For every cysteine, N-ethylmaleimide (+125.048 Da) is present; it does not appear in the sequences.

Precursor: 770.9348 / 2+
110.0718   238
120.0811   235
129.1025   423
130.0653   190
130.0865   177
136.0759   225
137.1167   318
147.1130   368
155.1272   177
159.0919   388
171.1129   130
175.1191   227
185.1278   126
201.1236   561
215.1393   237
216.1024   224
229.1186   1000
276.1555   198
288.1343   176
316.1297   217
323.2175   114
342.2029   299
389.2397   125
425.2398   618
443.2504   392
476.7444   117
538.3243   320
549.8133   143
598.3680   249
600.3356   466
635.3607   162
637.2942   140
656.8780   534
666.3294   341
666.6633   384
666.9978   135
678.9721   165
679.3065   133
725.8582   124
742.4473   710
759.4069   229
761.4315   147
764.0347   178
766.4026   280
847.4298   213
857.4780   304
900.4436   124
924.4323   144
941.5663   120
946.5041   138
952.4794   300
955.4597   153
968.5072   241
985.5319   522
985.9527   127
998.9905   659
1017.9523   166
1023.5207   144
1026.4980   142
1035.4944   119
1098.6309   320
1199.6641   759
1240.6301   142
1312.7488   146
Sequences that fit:
1. DIITIQDPQKLEK: 0.99
Formula: C68H117N17O23
Monoisotopic mass: 1539.8508 Da
Mass error: +2.7 ppm
Share of listed intensity explained: 49%
Bonds covered: 9 of 12
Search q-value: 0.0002
Source protein: RING-type E3 ubiquitin transferase (CYC4, Q7K231)
Protein positions: 157-169
Neutral mass: 1539.855 Da
Explained peaks:
129.10,y1-H2O
130.09,y1-NH3
147.11,y1
201.12,a2
215.14,IT internal
229.12,b2
276.16,y2
342.20,b3
389.24,y3
425.24,b4-H2O
443.25,b4
538.32,b5-H2O
549.81,y9(2+)
600.34,y10(2+)
656.88,y11(2+)
742.45,y6
857.48,y7
968.51,y8-NH3
985.53,y8
1199.66,y10
1312.75,y11

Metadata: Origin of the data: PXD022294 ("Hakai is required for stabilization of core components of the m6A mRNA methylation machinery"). The origin of the sample is Drosophila melanogaster. Conditions of this sample: strain: S2R+; material: cells; silac mix: Hakai knockdown (heavy) vs lacZ control knockdown (light), forward. Proteins were digested with trypsin. Acquisition: HCD on Q Exactive Plus.